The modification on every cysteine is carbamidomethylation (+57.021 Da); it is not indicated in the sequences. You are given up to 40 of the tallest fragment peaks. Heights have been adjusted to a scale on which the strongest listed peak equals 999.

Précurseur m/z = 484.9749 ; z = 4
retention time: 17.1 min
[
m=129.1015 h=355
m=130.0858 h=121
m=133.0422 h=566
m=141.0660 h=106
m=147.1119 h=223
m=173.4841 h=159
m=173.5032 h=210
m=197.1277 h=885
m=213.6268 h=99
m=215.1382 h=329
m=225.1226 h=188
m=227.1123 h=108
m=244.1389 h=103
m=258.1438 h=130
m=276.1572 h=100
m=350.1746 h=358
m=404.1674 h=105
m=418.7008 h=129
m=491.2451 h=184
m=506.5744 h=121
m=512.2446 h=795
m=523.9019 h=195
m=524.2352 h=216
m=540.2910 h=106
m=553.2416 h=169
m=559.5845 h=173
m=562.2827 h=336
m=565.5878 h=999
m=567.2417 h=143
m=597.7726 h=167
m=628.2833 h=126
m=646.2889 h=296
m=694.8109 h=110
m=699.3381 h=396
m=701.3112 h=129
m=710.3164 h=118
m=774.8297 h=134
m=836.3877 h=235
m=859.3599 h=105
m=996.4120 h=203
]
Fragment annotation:
147.1119  y1 +K
276.1572  y2 +E
491.2451  y4 +SQ
562.2827  y5 +A
699.3381  y6 +H
350.1746  y6++
836.3877  y7 +H
418.7008  y7++
996.4120  y8 +C
597.7726  y10++ +PT
512.2446  y13+++ +SRP
565.5878  y14+++ +C
646.2889  b5
129.1015  y1-H2O
130.0858  y1-NH3
258.1438  y2-H2O
225.1226  b2-H2O
628.2833  b5-H2O
215.1382  a2
244.1389  int SR
404.1674  int CSR
133.0422  Imm-C(cam)
Putative peptide: ELCSRPPTCHHASQEK
Match probability: 99%
Monoisotopic mass: 1935.8680 Da; Error: +1.3 ppm; Explained intensity: 66%; Bond coverage: 11 of 15; Residues the ladder does not order: E1-L2, S4-R5, P7-T8, S13-Q14

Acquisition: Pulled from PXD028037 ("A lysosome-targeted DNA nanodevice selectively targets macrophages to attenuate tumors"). The sample was obtained from Mus musculus. Enzyme: trypsin. Instrument: Orbitrap Fusion Lumos, HCD.